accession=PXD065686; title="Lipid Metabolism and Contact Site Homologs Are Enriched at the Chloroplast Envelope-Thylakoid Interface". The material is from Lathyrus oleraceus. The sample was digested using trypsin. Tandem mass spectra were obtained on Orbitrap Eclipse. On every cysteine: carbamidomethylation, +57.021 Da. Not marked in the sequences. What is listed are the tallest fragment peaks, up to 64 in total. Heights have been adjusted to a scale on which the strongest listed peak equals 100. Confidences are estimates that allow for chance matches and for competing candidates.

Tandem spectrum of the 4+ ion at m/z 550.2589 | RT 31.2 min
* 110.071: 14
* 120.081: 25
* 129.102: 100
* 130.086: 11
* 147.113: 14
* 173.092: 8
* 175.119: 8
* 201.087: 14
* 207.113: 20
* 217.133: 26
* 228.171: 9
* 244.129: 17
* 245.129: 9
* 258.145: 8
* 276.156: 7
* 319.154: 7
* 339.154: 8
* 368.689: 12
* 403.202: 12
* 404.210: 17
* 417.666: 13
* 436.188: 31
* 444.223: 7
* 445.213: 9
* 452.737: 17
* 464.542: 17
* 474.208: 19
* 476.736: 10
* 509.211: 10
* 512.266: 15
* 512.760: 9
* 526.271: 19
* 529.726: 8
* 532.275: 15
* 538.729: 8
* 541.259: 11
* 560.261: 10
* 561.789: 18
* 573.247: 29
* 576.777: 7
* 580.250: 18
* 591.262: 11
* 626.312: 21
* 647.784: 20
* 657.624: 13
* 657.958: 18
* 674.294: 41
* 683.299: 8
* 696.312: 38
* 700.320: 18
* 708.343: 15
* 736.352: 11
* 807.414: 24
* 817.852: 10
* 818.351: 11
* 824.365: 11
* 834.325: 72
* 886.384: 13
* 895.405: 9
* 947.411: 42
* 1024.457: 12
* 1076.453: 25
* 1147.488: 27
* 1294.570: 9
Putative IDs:
1. VKAQHGDAPFAELCTHCEK (confidence 99%)
Precursor mass error: +0.9 ppm
Explained intensity: 78%
Bonds covered: 16 of 18
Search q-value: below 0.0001
Precursor neutral mass: 2197.006 Da
Annotated peaks:
* 110.071: 14 = imm H
* 120.081: 25 = imm F
* 129.102: 100 = y1-H2O+
* 130.086: 11 = y1-NH3+
* 147.113: 14 = y1+
* 173.092: 8 = int(AE-CO)
* 175.119: 8 = n/a
* 201.087: 14 = int(AE)
* 207.113: 20 = n/a
* 217.133: 26 = int(PF-CO)
* 228.171: 9 = b2+
* 244.129: 17 = n/a
* 245.129: 9 = int(PF)
* 258.145: 8 = y2-H2O+
* 276.156: 7 = y2+
* 319.154: 7 = n/a
* 339.154: 8 = n/a
* 368.689: 12 = b7++
* 403.202: 12 = n/a
* 404.210: 17 = b8++
* 417.666: 13 = y6++
* 436.188: 31 = y3+
* 444.223: 7 = b9-NH3++
* 445.213: 9 = int(PFAE)
* 452.737: 17 = b9++
* 464.542: 17 = y11+++
* 474.208: 19 = y7++
* 476.736: 10 = n/a
* 509.211: 10 = n/a
* 512.266: 15 = n/a
* 512.760: 9 = n/a
* 526.271: 19 = b10++
* 529.726: 8 = y8-H2O++
* 532.275: 15 = n/a
* 538.729: 8 = y8++
* 541.259: 11 = n/a
* 560.261: 10 = n/a
* 561.789: 18 = b11++
* 573.247: 29 = y4+
* 576.777: 7 = n/a
* 580.250: 18 = n/a
* 591.262: 11 = y15+++
* 626.312: 21 = b12++
* 647.784: 20 = y10++
* 657.624: 13 = y17+++
* 657.958: 18 = y17+++ iso1
* 674.294: 41 = y5+
* 683.299: 8 = n/a
* 696.312: 38 = y11++
* 700.320: 18 = y18+++
* 708.343: 15 = n/a
* 736.352: 11 = n/a
* 807.414: 24 = b8+
* 817.852: 10 = y14++
* 818.351: 11 = y14++ iso1
* 824.365: 11 = n/a
* 834.325: 72 = y6+
* 886.384: 13 = y15++
* 895.405: 9 = n/a
* 947.411: 42 = y7+
* 1024.457: 12 = n/a
* 1076.453: 25 = y8+
* 1147.488: 27 = y9+
* 1294.570: 9 = y10+